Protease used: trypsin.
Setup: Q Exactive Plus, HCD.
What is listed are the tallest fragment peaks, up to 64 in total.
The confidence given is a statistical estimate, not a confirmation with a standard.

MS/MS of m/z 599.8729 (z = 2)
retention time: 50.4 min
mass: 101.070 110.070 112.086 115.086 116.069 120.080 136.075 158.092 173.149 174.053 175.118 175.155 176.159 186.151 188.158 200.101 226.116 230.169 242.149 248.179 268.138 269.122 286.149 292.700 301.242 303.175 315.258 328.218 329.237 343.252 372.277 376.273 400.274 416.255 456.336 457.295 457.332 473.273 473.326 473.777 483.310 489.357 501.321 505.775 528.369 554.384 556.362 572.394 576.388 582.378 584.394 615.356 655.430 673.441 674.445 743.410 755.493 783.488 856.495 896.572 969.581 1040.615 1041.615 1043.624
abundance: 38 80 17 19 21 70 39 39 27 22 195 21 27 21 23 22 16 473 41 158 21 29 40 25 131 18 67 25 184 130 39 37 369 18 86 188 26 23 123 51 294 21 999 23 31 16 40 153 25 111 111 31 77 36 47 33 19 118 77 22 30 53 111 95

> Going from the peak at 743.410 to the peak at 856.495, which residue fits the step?
The difference is 113.085, which corresponds to leucine or isoleucine (L/I), residue mass 113.084.

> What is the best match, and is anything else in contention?
[TMT6plex]-LLQAQIQR
Reliability: high

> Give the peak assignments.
{"y1+": 175.12, "y2+": 303.18, "y3+": 416.26, "y5+": 615.36, "y6+": 743.41, "y7+": 856.50, "b1+": 343.25, "b2+": 456.34, "b3+": 584.39, "b4+": 655.43, "b5+": 783.49, "b6+": 896.57, "y1-NH3+": 158.09, "y2-NH3+": 286.15, "a1+": 315.26, "a5+": 755.49, "imm Q": 101.07, "imm R-NH3": 112.09, "whole tag": 230.17}